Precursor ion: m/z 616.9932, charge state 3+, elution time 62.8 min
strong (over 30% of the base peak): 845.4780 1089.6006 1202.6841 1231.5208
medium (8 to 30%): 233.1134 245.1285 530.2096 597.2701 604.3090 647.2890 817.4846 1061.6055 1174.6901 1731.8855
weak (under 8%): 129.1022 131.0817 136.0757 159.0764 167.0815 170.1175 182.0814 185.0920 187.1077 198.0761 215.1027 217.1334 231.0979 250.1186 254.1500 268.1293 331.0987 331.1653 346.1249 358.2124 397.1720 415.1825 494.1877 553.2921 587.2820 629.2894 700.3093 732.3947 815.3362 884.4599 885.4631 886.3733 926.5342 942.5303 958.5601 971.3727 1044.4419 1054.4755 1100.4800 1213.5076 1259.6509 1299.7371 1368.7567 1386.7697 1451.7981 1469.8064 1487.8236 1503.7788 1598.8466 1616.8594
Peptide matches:
1. RKFHYLPFLPSTEDV [99%]
Modifications: none | Elemental formula: C88H129N21O23 | Calculated mass: 1847.9570 Da | Precursor mass error: +0.4 ppm | Intensity explained: 68% | Cleavages seen: 10 of 14 | From protein: HLA class II histocompatibility antigen, DR alpha chain (HLA-DRA, P01903) | Measured neutral mass: 1847.958 Da | Order not shown by the fragments: R1-Y5
Interpreted peaks: 233.1134 is y2, 647.2890 is y6, 732.3947 is b5, 845.4780 is b6, 942.5303 is b7, 1089.6006 is b8, 1202.6841 is b9, 1299.7371 is b10, 1386.7697 is b11, 1487.8236 is b12, 1616.8594 is b13, 1731.8855 is b14, 215.1027 is y2-H2O, 1368.7567 is b11-H2O, 1469.8064 is b12-H2O, 1598.8466 is b13-H2O, 817.4846 is a6, 1061.6055 is a8, 1174.6901 is a9, 167.0815 is internal PS-H2O, 185.0920 is internal PS, 217.1334 is internal PF-CO, 231.0979 is internal TE, 245.1285 is internal PF, 346.1249 is internal TED, 358.2124 is internal LPF, 415.1825 is internal PSTE, 530.2096 is internal PSTED, 136.0757 is Y immonium

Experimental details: Species in the dataset: Homo sapiens and Human immunodeficiency virus 1. Conditions of this sample: strain: CD4.221-C*12:02; material: B lymphoblastoid cells; treatment: HIV-1 NL4-3 PolV472A infection; genotype: virus Pol V472A mutant; time: 3 days post infection; extract: HLA class I peptides (W6/32 immunoprecipitation); fraction: even fraction pool. Note that the peptides were measured with no protease digestion. The instrument in this experiment was Q Exactive HF.